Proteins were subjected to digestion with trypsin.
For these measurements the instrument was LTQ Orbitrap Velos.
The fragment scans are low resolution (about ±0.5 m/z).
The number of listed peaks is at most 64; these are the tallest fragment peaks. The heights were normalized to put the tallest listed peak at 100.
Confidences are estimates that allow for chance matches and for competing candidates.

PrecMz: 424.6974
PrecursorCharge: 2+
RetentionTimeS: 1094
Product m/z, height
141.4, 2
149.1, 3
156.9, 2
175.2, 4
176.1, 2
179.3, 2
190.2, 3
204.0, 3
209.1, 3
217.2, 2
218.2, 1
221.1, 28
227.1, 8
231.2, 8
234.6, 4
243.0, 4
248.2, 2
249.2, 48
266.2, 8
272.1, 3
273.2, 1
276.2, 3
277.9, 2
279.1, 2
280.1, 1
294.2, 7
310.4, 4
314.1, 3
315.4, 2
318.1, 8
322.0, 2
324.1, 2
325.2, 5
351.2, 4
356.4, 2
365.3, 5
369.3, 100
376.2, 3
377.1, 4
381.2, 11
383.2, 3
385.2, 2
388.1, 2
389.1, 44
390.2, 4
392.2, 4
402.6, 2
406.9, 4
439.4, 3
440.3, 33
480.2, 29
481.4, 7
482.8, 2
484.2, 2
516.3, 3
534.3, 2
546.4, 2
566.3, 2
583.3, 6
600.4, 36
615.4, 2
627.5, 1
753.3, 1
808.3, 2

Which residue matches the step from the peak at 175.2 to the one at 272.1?
A gap of 96.9 fits proline (P), residue mass 97.1.

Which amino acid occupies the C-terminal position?
R = arginine.

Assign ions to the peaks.
369.3 is y3, 249.2 is b2, 600.4 is y5, 440.3 is y4, 480.2 is b4, 221.1 is a2, 381.2 is a3, 231.2 is b2-H2O, 583.3 is y5-NH3, 175.2 is y1, 392.2 is b3-NH3, 272.1 is y2

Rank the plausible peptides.
(pyro)-QHC(cam)APPR (prob. 0.99)